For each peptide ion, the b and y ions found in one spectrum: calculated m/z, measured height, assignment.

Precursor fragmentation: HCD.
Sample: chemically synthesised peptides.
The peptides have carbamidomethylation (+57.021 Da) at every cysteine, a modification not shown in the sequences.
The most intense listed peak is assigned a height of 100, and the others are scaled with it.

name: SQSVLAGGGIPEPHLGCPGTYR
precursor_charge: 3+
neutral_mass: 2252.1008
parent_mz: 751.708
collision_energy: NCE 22
moz: [216.0979, 303.1299, 402.1983, 515.2824, 579.2797, 586.3195, 593.3042, 643.3409, 692.3273, 700.3624, 748.8694, 757.3839, 777.3801, 805.8908, 810.3563, 834.4016, 869.9201, 923.4404, 926.4622, 975.9963, 1019.5124, 1157.5520, 1383.6473]
intensity: [15, 7, 6, 7, 10, 11, 1, 1, 38, 1, 4, 1, 11, 19, 1, 100, 73, 1, 65, 14, 41, 3, 5]
label: ["b2", "b3", "b4", "b5", "y10²⁺", "b6", "y5", "b7", "y12²⁺", "b8", "y13²⁺", "b9", "y14²⁺", "y15²⁺", "y7", "y16²⁺", "y17²⁺", "y8", "y18²⁺", "y19²⁺", "y20²⁺", "y10", "y12"]

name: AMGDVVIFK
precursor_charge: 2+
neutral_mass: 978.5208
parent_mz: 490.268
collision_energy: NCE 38
moz: [147.1128, 203.0849, 260.1064, 294.1812, 375.1333, 407.2653, 506.3337, 605.4021, 720.4291, 777.4505, 908.4910]
intensity: [35, 20, 3, 100, 3, 58, 20, 19, 7, 55, 4]
label: ["y1", "b2", "b3", "y2", "b4", "y3", "y4", "y5", "y6", "y7", "y8"]

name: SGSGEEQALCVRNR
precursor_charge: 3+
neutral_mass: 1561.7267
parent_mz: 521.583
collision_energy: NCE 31
moz: [145.0608, 175.1190, 232.0928, 352.6847, 409.2267, 444.7452, 508.7745, 573.2958, 637.8171, 666.3279, 709.8439, 738.3546]
intensity: [32, 15, 8, 5, 10, 25, 40, 89, 36, 100, 76, 31]
label: ["b2", "y1", "b3", "y5²⁺", "y6²⁺", "y7²⁺", "y8²⁺", "y9²⁺", "y10²⁺", "y11²⁺", "y12²⁺", "y13²⁺"]

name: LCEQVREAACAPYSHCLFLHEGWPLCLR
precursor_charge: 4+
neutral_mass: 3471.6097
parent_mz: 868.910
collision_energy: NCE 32
moz: [175.1190, 274.1220, 288.2030, 329.6889, 403.1646, 448.2337, 458.2213, 493.7398, 529.2584, 531.2231, 561.3177, 584.2900, 609.2737, 613.3045, 630.2916, 644.7923, 658.3705, 714.3663, 729.0205, 786.3927, 815.0416, 844.4498, 850.9236, 858.0558, 877.0630, 886.8958, 901.4713, 915.4353, 919.4531, 948.4491, 962.9691, 966.9111, 986.4724, 1023.4531, 1030.5139, 1044.5007, 1057.5095, 1093.0271, 1096.9873, 1120.5159, 1128.5457, 1153.5294, 1167.5728, 1217.5402, 1280.6569, 1288.5773, 1427.7252]
intensity: [19, 24, 3, 8, 5, 8, 10, 15, 10, 3, 7, 22, 7, 3, 3, 4, 100, 4, 20, 4, 6, 17, 11, 10, 10, 5, 62, 4, 19, 4, 21, 10, 7, 12, 45, 12, 21, 44, 22, 9, 8, 17, 24, 9, 9, 29, 7]
label: ["y1", "b2", "y2", "y5²⁺", "b3", "y3", "b7²⁺", "b8²⁺", "b9²⁺", "b4", "y4", "y9²⁺", "b10²⁺", "y14³⁺", "b5", "b11²⁺", "y5", "y11²⁺", "y17³⁺", "b6", "b20³⁺", "y6", "y13²⁺", "b21³⁺", "b22³⁺", "b15²⁺", "y7", "b7", "y14²⁺", "y23³⁺", "y15²⁺", "b16²⁺", "b8", "b17²⁺", "y8", "y16²⁺", "b9", "y17²⁺", "b18²⁺", "y27³⁺", "y18²⁺", "b19²⁺", "y9", "b10", "y10", "b11", "y11"]

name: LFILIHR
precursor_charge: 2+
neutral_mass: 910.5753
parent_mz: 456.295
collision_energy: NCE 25
moz: [175.1190, 261.1598, 312.1779, 326.2187, 374.2438, 399.7529, 425.2619, 487.3279, 538.3460, 651.4301, 798.4985]
intensity: [12, 67, 12, 25, 19, 15, 31, 6, 69, 100, 19]
label: ["y1", "b2", "y2", "y5²⁺", "b3", "y6²⁺", "y3", "b4", "y4", "y5", "y6"]

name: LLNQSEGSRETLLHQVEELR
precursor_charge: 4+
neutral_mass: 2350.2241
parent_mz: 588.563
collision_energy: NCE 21
moz: [175.1190, 227.1754, 288.2030, 341.2183, 387.2112, 417.2456, 455.7407, 456.2490, 469.2769, 493.2567, 508.2827, 512.2827, 526.9460, 546.2882, 556.3005, 556.3090, 569.6322, 599.3148, 602.6550, 619.3486, 628.3254, 645.3566, 671.0116, 683.8699, 685.3515, 688.6834, 709.0259, 726.3781, 746.7206, 773.4152, 789.9153, 898.4685, 910.4741, 941.9845]
intensity: [1, 22, 3, 2, 1, 1, 1, 1, 1, 1, 1, 1, 1, 1, 4, 4, 2, 2, 1, 1, 10, 1, 8, 1, 1, 1, 100, 1, 12, 1, 1, 1, 1, 1]
label: ["y1", "b2", "y2", "b3", "y6²⁺", "y3", "y7²⁺", "y11³⁺", "b4", "b9²⁺", "y12³⁺", "y8²⁺", "b14³⁺", "y4", "y14³⁺", "b5", "b15³⁺", "y15³⁺", "b16³⁺", "y10²⁺", "y16³⁺", "y5", "y17³⁺", "y11²⁺", "b6", "b18³⁺", "y18³⁺", "b19³⁺", "y19³⁺", "y6", "b14²⁺", "y15²⁺", "y7", "y16²⁺"]